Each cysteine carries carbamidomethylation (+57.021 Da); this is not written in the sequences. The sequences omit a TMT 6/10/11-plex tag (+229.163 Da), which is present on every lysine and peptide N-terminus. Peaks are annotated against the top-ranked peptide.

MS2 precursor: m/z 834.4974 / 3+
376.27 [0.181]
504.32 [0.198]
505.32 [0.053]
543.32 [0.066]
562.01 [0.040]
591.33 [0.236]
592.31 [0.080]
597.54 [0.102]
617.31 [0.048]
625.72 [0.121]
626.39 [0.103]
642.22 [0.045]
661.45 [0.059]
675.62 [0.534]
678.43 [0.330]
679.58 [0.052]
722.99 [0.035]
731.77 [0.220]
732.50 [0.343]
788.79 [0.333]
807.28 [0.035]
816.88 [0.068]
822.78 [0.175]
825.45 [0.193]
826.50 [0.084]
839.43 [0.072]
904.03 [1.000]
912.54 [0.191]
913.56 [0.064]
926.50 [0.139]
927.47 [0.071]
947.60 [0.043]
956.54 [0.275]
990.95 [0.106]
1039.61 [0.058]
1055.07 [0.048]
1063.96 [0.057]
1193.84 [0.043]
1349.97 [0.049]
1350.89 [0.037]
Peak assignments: 376.27 (y1) | 504.32 (y2) | 591.33 (y3) | 678.43 (y4) | 825.45 (y5) | 926.50 (y6) | 1039.61 (y7) | 543.32 (b3) | 912.54 (b7) | 1193.84 (b10) | 597.54 (b10(2+)) | 625.72 (b11(2+)) | 1349.97 (b12) | 675.62 (b12(2+)) | 731.77 (b13(2+)) | 788.79 (b14(2+)) | 956.54 (b17(2+)) | 661.45 (y4-NH3) | 722.99 (b13-H2O(2+)) | 904.03 (b16-H2O(2+)) | 990.95 (b18-H2O(2+) or b18-NH3(2+)) | 505.32 (y2 M+1) | 592.31 (y3 M+1) | 679.58 (y4 M+1) | 826.50 (y5 M+1) | 913.56 (b7 M+1) | 927.47 (y6 M+1) | 1350.89 (b12 M+1)
Assignment: VTLPNGTPLAGVLLTFSSQK (confidence 99%)
Mods: only the fixed ones | Calculated monoisotopic mass: 2500.4671 Da | Intensity explained: 82% | Backbone bonds with an ion: 12 of 19 | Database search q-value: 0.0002 | Source protein: Nodal modulator 3 (PAPYR_3891, A0ABQ8UQM5) | Location: 841-860 | Measured neutral mass: 2500.470 Da

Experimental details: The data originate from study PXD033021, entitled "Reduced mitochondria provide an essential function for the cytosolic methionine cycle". The sample was taken from Paratrimastix pyriformis. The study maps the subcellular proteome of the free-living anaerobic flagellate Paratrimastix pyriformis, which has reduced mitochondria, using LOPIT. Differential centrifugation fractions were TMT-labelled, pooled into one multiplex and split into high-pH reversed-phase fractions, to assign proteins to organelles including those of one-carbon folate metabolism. Sample details: material: cells; tmt channels: differential centrifugation subcellular fractions (LOPIT). The proteins were cleaved with trypsin. Instrument and fragmentation method: Orbitrap Fusion, CID. The fragment scans are low resolution (about ±0.5 m/z).